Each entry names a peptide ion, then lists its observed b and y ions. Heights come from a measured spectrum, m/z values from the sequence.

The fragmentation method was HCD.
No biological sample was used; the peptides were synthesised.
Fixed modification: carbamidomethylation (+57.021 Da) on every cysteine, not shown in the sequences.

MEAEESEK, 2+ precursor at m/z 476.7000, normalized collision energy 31
```text
* picco 147.113: 45 y1
* picco 261.090: 38 b2
* picco 363.187: 13 y3
* picco 492.230: 17 y4
* picco 621.273: 14 y5
* picco 692.310: 100 y6
* picco 821.352: 41 y7
```

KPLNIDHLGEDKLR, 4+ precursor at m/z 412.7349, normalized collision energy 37
```text
* picco 175.119: 49 y1
* picco 208.653: 4 y3^2+
* picco 226.155: 3 b2
* picco 266.166: 10 y4^2+
* picco 288.203: 48 y2
* picco 323.182: 3 y8^3+
* picco 339.239: 4 b3
* picco 359.198: 6 y6^2+
* picco 409.730: 2 b7^2+
* picco 415.740: 5 y7^2+
* picco 416.298: 51 y3
* picco 453.282: 4 b4
* picco 484.270: 21 y8^2+
* picco 531.325: 22 y4
* picco 541.783: 9 y9^2+
* picco 566.366: 2 b5
* picco 598.325: 3 y10^2+
* picco 655.347: 10 y11^2+
* picco 660.367: 10 y5
* picco 681.393: 6 b6
* picco 711.889: 5 y12^2+
* picco 717.389: 100 y6
* picco 818.452: 3 b7
* picco 830.473: 49 y7
* picco 967.532: 15 y8
* picco 1082.559: 13 y9
* picco 1195.643: 2 y10
```

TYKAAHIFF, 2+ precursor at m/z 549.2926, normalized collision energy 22
```text
* picco 166.086: 65 y1
* picco 265.118: 13 b2
* picco 313.155: 54 y2
* picco 336.677: 10 b6^2+
* picco 393.213: 46 b3
* picco 393.219: 46 b7^2+
* picco 417.237: 16 y7^2+
* picco 426.239: 5 y3
* picco 464.250: 4 b4
* picco 466.753: 100 b8^2+
* picco 535.287: 8 b5
* picco 563.298: 9 y4
* picco 672.346: 28 b6
* picco 705.372: 14 y6
* picco 785.430: 62 b7
* picco 833.467: 32 y7
* picco 932.499: 17 b8
```

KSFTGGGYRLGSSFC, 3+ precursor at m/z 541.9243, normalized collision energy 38
```text
* picco 179.048: 100 y1
* picco 216.134: 4 b2
* picco 326.117: 7 y2
* picco 363.203: 2 b3
* picco 464.250: 1 b4
* picco 477.743: 2 b9^2+
* picco 521.272: 1 b5
* picco 534.285: 1 b10^2+
* picco 562.796: 1 b11^2+
* picco 578.293: 1 b6
* picco 606.312: 2 b12^2+
* picco 635.315: 1 b7
* picco 649.828: 3 b13^2+
* picco 723.362: 1 b14^2+
* picco 798.378: 1 b8
* picco 826.388: 1 y7
* picco 954.479: 5 b9
* picco 1211.617: 1 b12
* picco 1298.649: 1 b13
```

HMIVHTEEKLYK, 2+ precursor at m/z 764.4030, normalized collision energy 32
```text
* picco 147.113: 27 y1
* picco 269.107: 100 b2
* picco 310.176: 37 y2
* picco 382.191: 57 b3
* picco 481.259: 38 b4
* picco 551.355: 17 y4
* picco 553.277: 19 b9^2+
* picco 609.819: 36 b10^2+
* picco 618.318: 14 b5
* picco 691.350: 25 b11^2+
* picco 695.874: 16 y11^2+
* picco 910.488: 24 y7
* picco 1047.547: 43 y8
* picco 1105.546: 13 b9
* picco 1146.615: 44 y9
* picco 1259.699: 57 y10
```

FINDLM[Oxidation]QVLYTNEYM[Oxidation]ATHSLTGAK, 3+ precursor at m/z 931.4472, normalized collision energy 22
```text
* picco 261.160: 37 b2
* picco 375.203: 9 b3
* picco 490.230: 19 b4
* picco 603.314: 9 b5
* picco 750.349: 5 b6
* picco 770.359: 5 y14^2+
* picco 851.891: 25 y15^2+
* picco 908.433: 44 y16^2+
* picco 957.967: 25 y17^2+
* picco 1021.996: 50 y18^2+
* picco 1095.514: 70 y19^2+
* picco 1152.056: 19 y20^2+
* picco 1209.569: 42 y21^2+
* picco 1266.591: 100 y22^2+
```

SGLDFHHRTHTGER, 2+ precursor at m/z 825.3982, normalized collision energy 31
```text
* picco 175.119: 21 y1
* picco 258.145: 1 b3
* picco 361.183: 2 y3
* picco 373.172: 2 b4
* picco 462.231: 2 y4
* picco 497.252: 2 y8^2+
* picco 565.782: 5 y9^2+
* picco 599.290: 3 y5
* picco 639.316: 100 y10^2+
* picco 657.299: 6 b6
* picco 696.829: 3 y11^2+
* picco 700.337: 7 y6
* picco 738.342: 5 b13^2+
* picco 753.371: 1 y12^2+
* picco 856.438: 1 y7
* picco 950.459: 3 b8
* picco 993.497: 2 y8
* picco 1051.507: 2 b9
* picco 1188.566: 2 b10
* picco 1475.677: 10 b13
```

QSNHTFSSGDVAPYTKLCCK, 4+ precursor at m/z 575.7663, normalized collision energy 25
```text
* picco 147.113: 9 y1
* picco 216.098: 4 b2
* picco 284.627: 5 b5^2+
* picco 307.143: 3 y2
* picco 357.177: 9 y8^3+
* picco 358.162: 5 b6^2+
* picco 380.856: 4 y9^3+
* picco 401.678: 8 b7^2+
* picco 405.204: 3 y6^2+
* picco 467.174: 3 y3
* picco 467.200: 2 b4
* picco 473.704: 2 b9^2+
* picco 486.736: 2 y7^2+
* picco 500.239: 5 y13^3+
* picco 529.250: 5 y14^3+
* picco 531.218: 16 b10^2+
* picco 535.262: 100 y8^2+
* picco 568.247: 5 b5
* picco 570.781: 74 y9^2+
* picco 574.269: 2 b16^3+
* picco 580.258: 7 y4
* picco 580.752: 8 b11^2+
* picco 620.315: 27 y10^2+
* picco 677.828: 18 y11^2+
* picco 695.656: 9 y18^3+
* picco 706.339: 65 y12^2+
* picco 708.353: 2 y5
* picco 715.316: 2 b6
* picco 718.651: 2 b19^3+
* picco 724.666: 8 y19^3+
* picco 749.855: 46 y13^2+
* picco 793.371: 42 y14^2+
* picco 802.348: 5 b7
* picco 809.401: 8 y6
* picco 866.905: 9 y15^2+
* picco 917.429: 2 y16^2+
* picco 917.442: 2 b17^2+
* picco 972.464: 4 y7
* picco 1061.428: 6 b10
* picco 1069.517: 27 y8
* picco 1140.554: 3 y9
```

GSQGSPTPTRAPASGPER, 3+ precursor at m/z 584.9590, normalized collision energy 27
```text
* picco 145.061: 4 b2
* picco 175.119: 3 y1
* picco 273.119: 3 b3
* picco 330.141: 3 b4
* picco 357.182: 1 y7^2+
* picco 417.173: 6 b5
* picco 520.760: 1 b11^2+
* picco 545.268: 2 y5
* picco 569.802: 16 y11^2+
* picco 620.326: 3 y12^2+
* picco 648.321: 1 b14^2+
* picco 668.852: 100 y13^2+
* picco 712.368: 19 y14^2+
* picco 713.358: 7 y7
* picco 740.879: 53 y15^2+
* picco 804.908: 4 y16^2+
* picco 1040.512: 1 b11
```

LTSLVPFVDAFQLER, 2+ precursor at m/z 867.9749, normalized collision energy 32
```text
* picco 175.119: 10 y1
* picco 215.139: 27 b2
* picco 302.171: 13 b3
* picco 304.162: 3 y2
* picco 415.255: 8 b4
* picco 417.246: 2 y3
* picco 514.324: 4 b5
* picco 611.317: 5 y10^2+
* picco 763.410: 15 y6
* picco 878.437: 7 y7
* picco 977.505: 6 y8
* picco 1124.573: 5 y9
* picco 1221.626: 100 y10
* picco 1320.695: 6 y11
```